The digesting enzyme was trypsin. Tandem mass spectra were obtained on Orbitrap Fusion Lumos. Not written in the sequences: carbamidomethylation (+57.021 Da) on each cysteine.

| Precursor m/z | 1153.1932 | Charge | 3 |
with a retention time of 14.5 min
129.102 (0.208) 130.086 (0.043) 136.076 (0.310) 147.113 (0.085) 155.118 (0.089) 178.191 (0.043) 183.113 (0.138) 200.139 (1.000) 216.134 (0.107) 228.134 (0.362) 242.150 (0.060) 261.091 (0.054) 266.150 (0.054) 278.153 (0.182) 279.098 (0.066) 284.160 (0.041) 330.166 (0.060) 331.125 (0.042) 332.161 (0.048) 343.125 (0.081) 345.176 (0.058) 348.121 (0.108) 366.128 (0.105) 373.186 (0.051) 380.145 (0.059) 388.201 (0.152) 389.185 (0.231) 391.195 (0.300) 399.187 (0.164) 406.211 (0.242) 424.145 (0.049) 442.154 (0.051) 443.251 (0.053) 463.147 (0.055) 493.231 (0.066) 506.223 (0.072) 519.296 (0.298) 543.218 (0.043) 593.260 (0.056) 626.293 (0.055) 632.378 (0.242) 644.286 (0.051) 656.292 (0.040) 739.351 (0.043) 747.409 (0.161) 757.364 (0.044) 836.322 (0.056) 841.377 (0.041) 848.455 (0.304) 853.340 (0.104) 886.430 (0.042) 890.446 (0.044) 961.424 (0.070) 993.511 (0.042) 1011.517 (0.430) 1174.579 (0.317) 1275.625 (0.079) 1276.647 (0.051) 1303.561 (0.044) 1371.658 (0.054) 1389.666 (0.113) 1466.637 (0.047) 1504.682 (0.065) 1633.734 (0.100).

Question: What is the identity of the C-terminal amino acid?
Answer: Lysine (K)

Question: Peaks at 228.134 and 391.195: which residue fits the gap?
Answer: The spacing of 163.061 matches tyrosine (Y), whose residue mass is 163.063.

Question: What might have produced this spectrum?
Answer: NLYDSMESKPSVDSGTLEDNTYYTDLLQMK
Assignment confidence: 99%

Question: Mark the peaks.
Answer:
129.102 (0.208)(y1-H2O) 130.086 (0.043)(y1-NH3) 136.076 (0.310)(imm(Y)) 147.113 (0.085)(y1) 155.118 (0.089)(none) 178.191 (0.043)(none) 183.113 (0.138)(none) 200.139 (1.000)(a2) 216.134 (0.107)(int. SK) 228.134 (0.362)(b2) 242.150 (0.060)(int. LQ) 261.091 (0.054)(int. ME) 266.150 (0.054)(int. PSV-H2O) 278.153 (0.182)(y2) 279.098 (0.066)(int. YD) 284.160 (0.041)(int. PSV) 330.166 (0.060)(int. TDL) 331.125 (0.042)(int. DNT) 332.161 (0.048)(none) 343.125 (0.081)(none) 345.176 (0.058)(int. ESK) 348.121 (0.108)(int. SME) 366.128 (0.105)(int. YDS) 373.186 (0.051)(b3-H2O) 380.145 (0.059)(int. YTD) 388.201 (0.152)(y3-H2O) 389.185 (0.231)(y3-NH3) 391.195 (0.300)(b3) 399.187 (0.164)(int. PSVD) 406.211 (0.242)(y3) 424.145 (0.049)(none) 442.154 (0.051)(none) 443.251 (0.053)(int. TDLL) 463.147 (0.055)(int. DSME) 493.231 (0.066)(int. YTDL) 506.223 (0.072)(b4) 519.296 (0.298)(y4) 543.218 (0.043)(none) 593.260 (0.056)(b5) 626.293 (0.055)(none) 632.378 (0.242)(y5) 644.286 (0.051)(none) 656.292 (0.040)(none) 739.351 (0.043)(none) 747.409 (0.161)(y6) 757.364 (0.044)(none) 836.322 (0.056)(b7-NH3) 841.377 (0.041)(none) 848.455 (0.304)(y7) 853.340 (0.104)(b7) 886.430 (0.042)(none) 890.446 (0.044)(none) 961.424 (0.070)(none) 993.511 (0.042)(y8-H2O) 1011.517 (0.430)(y8) 1174.579 (0.317)(y9) 1275.625 (0.079)(y10) 1276.647 (0.051)(none) 1303.561 (0.044)(none) 1371.658 (0.054)(y11-H2O) 1389.666 (0.113)(y11) 1466.637 (0.047)(b13) 1504.682 (0.065)(y12) 1633.734 (0.100)(y13).

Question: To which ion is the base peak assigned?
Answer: The peak at m/z 200.139 is assigned to a2, which represents the first 2 residues (NL), charge 1+, minus CO.

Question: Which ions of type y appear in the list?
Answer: y1, y2, y3, y4, y5, y6, y7, y8, y9, y10, y11, y12 and y13.

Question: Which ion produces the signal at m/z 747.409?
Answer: The m/z 747.409 peak is y6, meaning the last 6 residues (DLLQMK), charge 1+.